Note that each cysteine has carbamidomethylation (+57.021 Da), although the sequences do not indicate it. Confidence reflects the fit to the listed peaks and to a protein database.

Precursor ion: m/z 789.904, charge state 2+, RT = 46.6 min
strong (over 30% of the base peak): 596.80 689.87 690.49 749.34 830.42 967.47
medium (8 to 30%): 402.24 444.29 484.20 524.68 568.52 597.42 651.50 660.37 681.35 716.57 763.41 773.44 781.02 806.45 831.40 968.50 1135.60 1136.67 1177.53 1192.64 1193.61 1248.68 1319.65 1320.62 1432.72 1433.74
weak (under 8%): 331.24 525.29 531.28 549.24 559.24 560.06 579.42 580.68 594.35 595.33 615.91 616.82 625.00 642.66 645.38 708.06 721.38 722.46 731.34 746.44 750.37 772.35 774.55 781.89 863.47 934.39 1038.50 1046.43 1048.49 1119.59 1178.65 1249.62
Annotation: 331.24 = y3 +ALK | 402.24 = y4 +A | 531.28 = y5 +E | 645.38 = y6 +N | 773.44 = y8 +GA | 830.42 = y9 +G | 967.47 = y10 +H | 484.20 = y10^2 | 1038.50 = y11 +A | 1135.60 = y12 +P | 568.52 = y12^2 | 1192.64 = y13 +G | 596.80 = y13^2 | 689.87 = y14^2 +W | 746.44 = y15^2 +L | 444.29 = b4 | 749.34 = b7 +PAH | 806.45 = b8 +G | 863.47 = b9 +G | 934.39 = b10 +A | 1048.49 = b11 +N | 1177.53 = b12 +E | 1248.68 = b13 +A | 1319.65 = b14 +A | 660.37 = b14^2 | 1432.72 = b15 +L | 594.35 = b6-18 | 731.34 = b7-18 | 721.38 = a7 | 781.02 = prec-18^2 | 750.37 = b7 isotope | 774.55 = y8 isotope | 831.40 = y9 isotope | 968.50 = y10 isotope | 1136.67 = y12 isotope | 1178.65 = b12 isotope | 1193.61 = y13 isotope | 1249.62 = b13 isotope | 1320.62 = b14 isotope | 1433.74 = b15 isotope
Possible peptides:
* SLWGPAHGGANEAALK (confident, 99%)
Modified residues: none
Molecular formula: C70H107N21O21
Share of listed intensity explained: 78%
Bond coverage: 15 of 15
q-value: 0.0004
Taxon: Escherichia coli
Neutral mass: 1577.793 Da

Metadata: In terms of species, the sample is from Escherichia coli. The study asks how formylation or acetylation of initiator methionines affects their oxidation and their enzymatic reduction by methionine sulfoxide reductases. These two runs appear to be in vitro assays of a formylated MobB N-terminal substrate reduced by MsrA or by MsrB. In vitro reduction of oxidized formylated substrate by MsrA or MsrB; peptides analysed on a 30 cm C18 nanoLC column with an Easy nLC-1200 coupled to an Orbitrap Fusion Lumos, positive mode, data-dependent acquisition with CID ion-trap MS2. Recorded for this sample: method: C18 nanoLC, Orbitrap Fusion Lumos, positive mode, DDA CID. The protease used was trypsin. Fragmentation method: CID. Fragment m/z values are accurate only to about 0.5.